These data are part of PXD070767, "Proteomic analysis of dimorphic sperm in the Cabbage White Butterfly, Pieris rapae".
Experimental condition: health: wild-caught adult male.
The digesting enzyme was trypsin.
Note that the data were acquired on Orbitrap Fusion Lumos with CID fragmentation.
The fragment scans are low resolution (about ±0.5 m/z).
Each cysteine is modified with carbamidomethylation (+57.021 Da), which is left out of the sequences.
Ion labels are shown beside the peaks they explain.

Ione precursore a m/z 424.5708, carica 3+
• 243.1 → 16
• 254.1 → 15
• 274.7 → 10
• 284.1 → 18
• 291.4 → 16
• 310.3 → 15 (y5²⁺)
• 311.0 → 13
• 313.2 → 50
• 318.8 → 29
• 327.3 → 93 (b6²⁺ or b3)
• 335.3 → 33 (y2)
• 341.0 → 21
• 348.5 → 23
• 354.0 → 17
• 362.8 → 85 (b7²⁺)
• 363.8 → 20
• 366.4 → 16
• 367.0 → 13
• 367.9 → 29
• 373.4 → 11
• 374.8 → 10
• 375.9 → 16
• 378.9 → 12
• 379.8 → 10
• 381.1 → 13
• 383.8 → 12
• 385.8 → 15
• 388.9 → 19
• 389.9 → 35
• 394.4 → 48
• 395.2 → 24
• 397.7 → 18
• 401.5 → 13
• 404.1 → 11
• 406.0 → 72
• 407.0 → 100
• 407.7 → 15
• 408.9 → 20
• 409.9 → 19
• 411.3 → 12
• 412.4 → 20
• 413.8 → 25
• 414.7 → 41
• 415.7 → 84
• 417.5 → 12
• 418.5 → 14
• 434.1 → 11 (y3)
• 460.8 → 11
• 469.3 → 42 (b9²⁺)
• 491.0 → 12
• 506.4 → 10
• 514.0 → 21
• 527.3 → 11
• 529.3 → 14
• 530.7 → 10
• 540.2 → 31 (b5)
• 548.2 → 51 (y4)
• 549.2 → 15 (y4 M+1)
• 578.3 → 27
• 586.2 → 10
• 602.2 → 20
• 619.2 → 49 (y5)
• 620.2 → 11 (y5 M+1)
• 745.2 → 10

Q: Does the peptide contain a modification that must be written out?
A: No modification to report.

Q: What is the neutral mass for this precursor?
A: Evaluating 3 × (m/z − 1.00728) gives 1270.691 Da.

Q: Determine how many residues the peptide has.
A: 11 amino acid residues.

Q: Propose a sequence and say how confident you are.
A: GRLNVLANVCR (prob. 99%)

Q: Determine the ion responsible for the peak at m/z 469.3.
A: At m/z 469.3 the ion is b9²⁺, which denotes the first 9 residues (GRLNVLANV), charge 2+.

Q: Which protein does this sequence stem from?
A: 2-oxoglutarate dehydrogenase, mitochondrial (PIBRA_LOCUS3741, A0A9P0T5Y7, Pieris brassicae), residues 389 to 399; it is shared, with other genes numbering 1.

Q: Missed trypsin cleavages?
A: The chain stayed uncut after R2, which makes 1.